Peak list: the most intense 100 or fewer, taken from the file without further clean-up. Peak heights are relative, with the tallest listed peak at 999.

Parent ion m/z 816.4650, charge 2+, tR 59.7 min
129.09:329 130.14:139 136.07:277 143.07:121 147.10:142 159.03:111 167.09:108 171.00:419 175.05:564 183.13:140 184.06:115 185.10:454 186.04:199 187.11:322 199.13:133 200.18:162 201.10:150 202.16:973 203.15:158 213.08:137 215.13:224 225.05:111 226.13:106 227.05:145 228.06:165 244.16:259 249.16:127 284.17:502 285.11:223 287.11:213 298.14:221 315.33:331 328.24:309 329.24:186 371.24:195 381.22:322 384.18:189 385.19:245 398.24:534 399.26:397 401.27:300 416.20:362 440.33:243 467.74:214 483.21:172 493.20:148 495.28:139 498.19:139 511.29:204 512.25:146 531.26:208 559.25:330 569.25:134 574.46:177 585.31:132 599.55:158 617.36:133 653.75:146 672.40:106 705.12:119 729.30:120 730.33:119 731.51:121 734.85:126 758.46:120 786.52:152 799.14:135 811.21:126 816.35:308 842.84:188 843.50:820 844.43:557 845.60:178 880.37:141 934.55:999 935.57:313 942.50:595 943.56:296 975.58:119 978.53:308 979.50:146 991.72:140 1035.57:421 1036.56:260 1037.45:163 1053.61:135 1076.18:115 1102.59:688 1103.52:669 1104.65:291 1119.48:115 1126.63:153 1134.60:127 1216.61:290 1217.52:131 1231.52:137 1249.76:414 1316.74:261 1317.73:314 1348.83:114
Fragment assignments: y(1) +R 175.05; y(3) +QH 440.33; y(8) 934.55; y(8)^2 467.74; y(9) +T 1035.57; y(10) +V 1134.60; y(11) +D 1249.76; y(12) +V 1348.83; y(13)^2 +L 731.51; b(2) +AV 171.00; b(3) +L 284.17; b(5) +VD 498.19; a(2) 143.07; a(6) 569.25; y(8) M+1 935.57; y(9) M+1 1036.56
Rank 1: AVLVDVTPQGLVQHR (confidence 99%)
Modifications: none
Chemical formula: C72H122N22O21
Precursor error: -0.0 ppm
Cleavages seen: 8 of 14
Taxon: Mycolicibacterium smegmatis

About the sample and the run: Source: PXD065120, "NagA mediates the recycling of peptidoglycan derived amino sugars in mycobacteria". The sample material stems from Mycolicibacterium smegmatis. Sample details: material: whole cells; medium: Middlebrook 7H9; time: mid-exponential phase (OD600 0.8); genotype: nagA deletion mutant. Digestion protease: trypsin. The instrument used was Orbitrap Fusion. Expect fragment mass errors of up to 0.5 m/z.